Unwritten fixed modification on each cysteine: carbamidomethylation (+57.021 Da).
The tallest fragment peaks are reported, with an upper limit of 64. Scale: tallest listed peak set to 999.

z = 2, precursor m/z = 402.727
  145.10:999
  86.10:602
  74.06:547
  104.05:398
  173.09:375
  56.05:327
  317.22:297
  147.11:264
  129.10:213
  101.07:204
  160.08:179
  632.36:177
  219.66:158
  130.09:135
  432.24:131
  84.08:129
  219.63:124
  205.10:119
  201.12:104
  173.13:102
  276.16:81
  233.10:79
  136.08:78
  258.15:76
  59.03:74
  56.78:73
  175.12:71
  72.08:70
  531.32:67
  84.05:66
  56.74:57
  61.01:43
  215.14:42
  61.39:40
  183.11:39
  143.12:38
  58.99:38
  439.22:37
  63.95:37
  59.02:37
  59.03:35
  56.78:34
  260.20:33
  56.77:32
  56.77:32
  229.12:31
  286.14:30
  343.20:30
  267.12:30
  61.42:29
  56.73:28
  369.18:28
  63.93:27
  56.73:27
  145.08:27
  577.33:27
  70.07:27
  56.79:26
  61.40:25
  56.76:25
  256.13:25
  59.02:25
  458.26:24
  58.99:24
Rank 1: TATVDGLK, 0.99
Calculated mass: 803.4389 Da
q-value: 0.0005
Peak assignments:
145.10: a(2)
86.10: imm(L/I)
74.06: a(1)
173.09: b(2)
317.22: y(3)
147.11: y(1)
129.10: y(1)-H2O
632.36: y(6)
130.09: y(1)-NH3
432.24: y(4)
84.08: imm(K-NH3)
201.12: int. TV
173.13: int. TV-CO
72.08: imm(V)
531.32: y(5)
183.11: int. TV-H2O
260.20: y(2)
286.14: int. DGL
343.20: y(7)-H2O²⁺
256.13: b(3)-H2O

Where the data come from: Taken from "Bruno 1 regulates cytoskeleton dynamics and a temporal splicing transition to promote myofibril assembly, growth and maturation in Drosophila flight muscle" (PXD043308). Sample organism: Drosophila melanogaster. Conditions of this sample: material: flight muscle. Proteolytic enzyme: trypsin. Instrument = Q Exactive HF; fragmentation = HCD.